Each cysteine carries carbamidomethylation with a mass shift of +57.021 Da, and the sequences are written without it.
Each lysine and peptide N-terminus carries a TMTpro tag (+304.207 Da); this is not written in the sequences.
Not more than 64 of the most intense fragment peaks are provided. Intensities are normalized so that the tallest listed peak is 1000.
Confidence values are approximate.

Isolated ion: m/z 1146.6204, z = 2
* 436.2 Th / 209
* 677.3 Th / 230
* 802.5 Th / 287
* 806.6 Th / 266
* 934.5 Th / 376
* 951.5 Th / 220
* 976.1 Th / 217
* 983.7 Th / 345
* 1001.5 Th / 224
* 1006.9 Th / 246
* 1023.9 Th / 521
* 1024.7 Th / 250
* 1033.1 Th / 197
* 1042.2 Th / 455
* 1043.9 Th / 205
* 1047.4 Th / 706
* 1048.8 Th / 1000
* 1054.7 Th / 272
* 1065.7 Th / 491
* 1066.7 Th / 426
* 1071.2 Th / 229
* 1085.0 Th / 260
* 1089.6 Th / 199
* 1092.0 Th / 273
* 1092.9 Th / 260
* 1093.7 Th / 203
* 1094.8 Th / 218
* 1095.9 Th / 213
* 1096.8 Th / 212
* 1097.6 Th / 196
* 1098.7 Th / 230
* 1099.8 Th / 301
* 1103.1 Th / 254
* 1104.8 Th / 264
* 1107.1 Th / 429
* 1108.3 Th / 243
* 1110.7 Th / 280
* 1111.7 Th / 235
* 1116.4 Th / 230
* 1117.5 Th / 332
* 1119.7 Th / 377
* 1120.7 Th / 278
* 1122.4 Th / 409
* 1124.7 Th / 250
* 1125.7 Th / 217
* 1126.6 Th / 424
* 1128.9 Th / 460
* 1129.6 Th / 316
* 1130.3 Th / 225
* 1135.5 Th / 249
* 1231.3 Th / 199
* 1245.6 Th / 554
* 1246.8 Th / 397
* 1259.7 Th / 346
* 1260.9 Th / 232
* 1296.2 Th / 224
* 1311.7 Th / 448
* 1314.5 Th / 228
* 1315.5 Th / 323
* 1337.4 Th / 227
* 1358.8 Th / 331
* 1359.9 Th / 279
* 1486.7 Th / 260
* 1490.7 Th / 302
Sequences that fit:
* MIQEQISNLEAQITDVR [moderate]
Observed mass: 2291.226 Da
Ion assignments: 436.2 b1; 677.3 b3; 802.5 y7; 806.6 b4; 934.5 b5; 1047.4 b6; 1116.4 b7-H2O; 1117.5 b7-NH3; 1245.6 y11; 1358.8 y12; 1359.9 y12 isotope; 1486.7 y13; 1490.7 b10

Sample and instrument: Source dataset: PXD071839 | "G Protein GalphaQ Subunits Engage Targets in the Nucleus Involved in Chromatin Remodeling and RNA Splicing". Sample species: Homo sapiens. The proteins underwent trypsin digestion. Fragmentation was carried out by CID, with Orbitrap Fusion as the instrument. Fragment tolerance: 0.5 m/z.